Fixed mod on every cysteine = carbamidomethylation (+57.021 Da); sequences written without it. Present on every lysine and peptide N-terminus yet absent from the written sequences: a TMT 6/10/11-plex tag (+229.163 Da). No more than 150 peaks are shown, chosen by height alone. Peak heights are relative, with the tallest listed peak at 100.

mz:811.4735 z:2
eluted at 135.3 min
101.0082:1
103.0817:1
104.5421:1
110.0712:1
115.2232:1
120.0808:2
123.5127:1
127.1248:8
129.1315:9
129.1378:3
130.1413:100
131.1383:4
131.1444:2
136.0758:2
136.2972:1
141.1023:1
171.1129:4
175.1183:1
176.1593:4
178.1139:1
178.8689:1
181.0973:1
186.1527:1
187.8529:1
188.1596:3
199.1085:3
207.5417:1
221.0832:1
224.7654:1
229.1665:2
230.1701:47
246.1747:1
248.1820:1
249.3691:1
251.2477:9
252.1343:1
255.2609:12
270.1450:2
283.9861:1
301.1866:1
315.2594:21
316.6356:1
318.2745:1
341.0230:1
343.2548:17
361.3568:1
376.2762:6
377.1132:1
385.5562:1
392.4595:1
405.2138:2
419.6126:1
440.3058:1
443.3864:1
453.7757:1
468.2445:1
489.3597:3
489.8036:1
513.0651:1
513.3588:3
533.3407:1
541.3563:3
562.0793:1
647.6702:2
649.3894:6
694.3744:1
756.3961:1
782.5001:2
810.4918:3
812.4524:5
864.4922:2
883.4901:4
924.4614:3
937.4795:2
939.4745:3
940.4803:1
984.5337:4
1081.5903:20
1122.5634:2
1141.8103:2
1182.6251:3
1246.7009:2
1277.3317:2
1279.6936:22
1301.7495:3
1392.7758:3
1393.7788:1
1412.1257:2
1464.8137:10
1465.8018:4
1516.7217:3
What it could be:
1. LPTPTAYCLK (0.99)
Mass error: +0.6 ppm | Matched intensity: 67% | Observed mass: 1620.932 Da | Residues whose order the peaks leave open: A6-Y7
Annotation: 127.1248 tag reporter | 129.1315 tag reporter | 129.1378 tag reporter | 130.1413 tag reporter | 131.1383 tag reporter | 131.1444 tag reporter | 136.0758 imm. Y | 230.1701 tag ion | 252.1343 internal PTA-H2O | 270.1450 internal PTA | 315.2594 a(1) | 343.2548 b(1) | 376.2762 y(1) | 440.3058 b(2) | 468.2445 internal PTPTA | 489.3597 y(2) | 513.3588 a(3) | 541.3563 b(3) | 649.3894 y(3) | 883.4901 y(5) | 984.5337 y(6) | 1081.5903 y(7) | 1182.6251 y(8) | 1279.6936 y(9)

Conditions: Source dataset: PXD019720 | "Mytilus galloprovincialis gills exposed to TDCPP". The sample under study is from Mytilus galloprovincialis. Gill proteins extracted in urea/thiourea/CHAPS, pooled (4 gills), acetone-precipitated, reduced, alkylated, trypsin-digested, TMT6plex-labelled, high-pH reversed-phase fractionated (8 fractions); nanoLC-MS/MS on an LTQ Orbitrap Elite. Recorded for this sample: run type: fraction series; material: gills; mixed conditions: control, solvent control (acetone) and TDCPP 10 µg/L at 7 and 28 days; extract: high pH reversed-phase peptide fraction; fraction: fraction 7. Proteins were digested with trypsin. Instrument: LTQ Orbitrap Elite.